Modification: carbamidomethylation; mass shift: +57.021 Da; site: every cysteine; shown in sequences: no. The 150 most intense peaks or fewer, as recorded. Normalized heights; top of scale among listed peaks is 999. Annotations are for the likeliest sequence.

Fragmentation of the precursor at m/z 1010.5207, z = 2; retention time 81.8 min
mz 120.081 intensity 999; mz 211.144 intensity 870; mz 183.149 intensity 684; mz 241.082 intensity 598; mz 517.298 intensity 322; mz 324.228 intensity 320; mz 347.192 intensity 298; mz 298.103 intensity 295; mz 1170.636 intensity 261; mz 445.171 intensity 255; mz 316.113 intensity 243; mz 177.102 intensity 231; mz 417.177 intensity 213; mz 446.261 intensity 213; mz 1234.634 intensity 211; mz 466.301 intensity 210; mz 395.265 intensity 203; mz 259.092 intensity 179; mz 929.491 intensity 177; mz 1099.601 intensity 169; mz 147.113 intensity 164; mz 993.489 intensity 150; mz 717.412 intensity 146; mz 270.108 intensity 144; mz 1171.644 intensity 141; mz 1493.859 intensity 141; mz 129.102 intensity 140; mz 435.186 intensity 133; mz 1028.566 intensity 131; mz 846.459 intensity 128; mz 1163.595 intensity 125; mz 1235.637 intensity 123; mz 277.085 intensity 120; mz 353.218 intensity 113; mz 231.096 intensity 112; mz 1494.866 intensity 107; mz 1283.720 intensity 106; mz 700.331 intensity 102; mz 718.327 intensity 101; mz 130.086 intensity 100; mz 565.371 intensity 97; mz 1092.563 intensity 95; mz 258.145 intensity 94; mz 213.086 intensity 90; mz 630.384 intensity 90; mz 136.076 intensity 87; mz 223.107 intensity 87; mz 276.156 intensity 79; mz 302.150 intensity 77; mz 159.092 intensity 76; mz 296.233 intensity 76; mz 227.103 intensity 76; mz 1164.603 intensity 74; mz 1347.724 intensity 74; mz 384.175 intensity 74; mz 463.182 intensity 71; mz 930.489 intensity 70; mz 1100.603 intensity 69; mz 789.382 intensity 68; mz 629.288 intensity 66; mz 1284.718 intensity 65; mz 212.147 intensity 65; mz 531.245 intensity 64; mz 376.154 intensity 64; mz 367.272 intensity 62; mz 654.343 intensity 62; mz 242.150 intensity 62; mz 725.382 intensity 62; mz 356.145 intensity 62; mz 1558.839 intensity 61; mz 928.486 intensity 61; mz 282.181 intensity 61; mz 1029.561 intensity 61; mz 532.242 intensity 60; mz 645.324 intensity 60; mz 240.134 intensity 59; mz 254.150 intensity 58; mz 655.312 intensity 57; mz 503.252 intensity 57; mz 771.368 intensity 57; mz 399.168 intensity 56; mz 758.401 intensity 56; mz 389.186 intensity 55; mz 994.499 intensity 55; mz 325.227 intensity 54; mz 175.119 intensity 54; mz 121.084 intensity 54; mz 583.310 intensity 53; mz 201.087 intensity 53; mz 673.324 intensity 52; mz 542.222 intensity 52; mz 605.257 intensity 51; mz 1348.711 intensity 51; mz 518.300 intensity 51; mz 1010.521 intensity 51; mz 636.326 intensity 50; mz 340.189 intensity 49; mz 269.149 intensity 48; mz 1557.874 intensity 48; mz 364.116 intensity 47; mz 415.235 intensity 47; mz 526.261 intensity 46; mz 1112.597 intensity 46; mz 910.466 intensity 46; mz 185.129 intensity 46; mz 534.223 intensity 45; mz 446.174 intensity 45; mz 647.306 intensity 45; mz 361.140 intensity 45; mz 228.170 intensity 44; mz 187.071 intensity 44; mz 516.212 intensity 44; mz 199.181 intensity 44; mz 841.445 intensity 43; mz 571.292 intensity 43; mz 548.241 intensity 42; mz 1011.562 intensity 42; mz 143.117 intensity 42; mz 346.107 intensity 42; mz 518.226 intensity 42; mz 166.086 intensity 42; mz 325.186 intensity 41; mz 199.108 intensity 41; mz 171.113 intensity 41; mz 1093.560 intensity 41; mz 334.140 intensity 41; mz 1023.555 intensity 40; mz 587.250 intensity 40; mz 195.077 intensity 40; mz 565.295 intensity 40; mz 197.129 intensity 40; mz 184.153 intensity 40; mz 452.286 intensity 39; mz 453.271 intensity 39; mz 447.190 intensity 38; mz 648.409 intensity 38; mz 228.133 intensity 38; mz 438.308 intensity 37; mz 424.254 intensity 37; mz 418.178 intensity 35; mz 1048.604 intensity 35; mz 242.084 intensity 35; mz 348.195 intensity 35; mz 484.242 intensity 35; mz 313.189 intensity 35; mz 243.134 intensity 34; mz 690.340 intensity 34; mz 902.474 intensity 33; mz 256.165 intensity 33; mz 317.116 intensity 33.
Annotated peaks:
147.113 y1 +K
276.156 y2 +E
347.192 y3 +A
446.261 y4 +V
517.298 y5 +A
630.384 y6 +I
717.412 y7 +S
846.459 y8 +E
993.489 y9 +M[Oxidation]
1092.563 y10 +V
1163.595 y11 +A
1234.634 y12 +A
1347.724 y13 +I
1557.874 y15 +PL
259.092 b2 +EE
316.113 b3 +G
463.182 b4 +F
673.324 b6 +PL
928.486 b9 +IAA
129.102 y1-H2O
130.086 y1-NH3
258.145 y2-H2O
929.491 y9-CH4SO
1028.566 y10-CH4SO
1099.601 y11-CH4SO
1170.636 y12-CH4SO
1283.720 y13-CH4SO
1493.859 y15-CH4SO
241.082 b2-H2O
298.103 b3-H2O
445.171 b4-H2O
542.222 b5-H2O
655.312 b6-H2O
910.466 b9-H2O
231.096 a2
435.186 a4
645.324 a6
1010.521 precursor^2+
143.117 internal AV-CO
171.113 internal AV
183.149 internal PL-CO
185.129 internal IA
187.071 internal EG
201.087 internal AE
211.144 internal PL
242.150 internal AAV
256.165 internal IAA
277.085 internal M[Oxidation]E
302.150 internal GFP
324.228 internal PLI
334.140 internal EGF
346.107 internal M[Oxidation]ES-H2O
364.116 internal M[Oxidation]ES
376.154 internal VM[Oxidation]E
389.186 internal AAVM[Oxidation]
395.265 internal PLIA
415.235 internal GFPL
447.190 internal AVM[Oxidation]E
466.301 internal PLIAA
565.371 internal PLIAAV
120.081 Imm-F
121.084 Imm-F M+1
184.153 internal PL-CO M+1
212.147 internal PL M+1
242.084 b2-H2O M+1
317.116 b3 M+1
348.195 y3 M+1
446.174 b4-H2O M+1
518.300 y5 M+1
930.489 y9-CH4SO M+1
994.499 y9 M+1
1029.561 y10-CH4SO M+1
1093.560 y10 M+1
1100.603 y11-CH4SO M+1
1164.603 y11 M+1
1171.644 y12-CH4SO M+1
1235.637 y12 M+1
1284.718 y13-CH4SO M+1
1494.866 y15-CH4SO M+1
Best candidate: EEGFPLIAAVM[Oxidation]ESIAVAEK [very strong]
Modifications: oxidation on M11 | Calculated monoisotopic mass: 2019.0234 Da | Error: +1.7 ppm | Bonds covered: 16 of 18 | Protein's organism: Treponema denticola | Measured neutral mass: 2019.027 Da

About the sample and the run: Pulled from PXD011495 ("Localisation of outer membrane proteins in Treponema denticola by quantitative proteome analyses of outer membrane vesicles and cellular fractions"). The sample under study is from Treponema denticola ATCC 35405. Sample details: strain: ATCC 35405. Digest: trypsin. Note that the instrument was Q Exactive.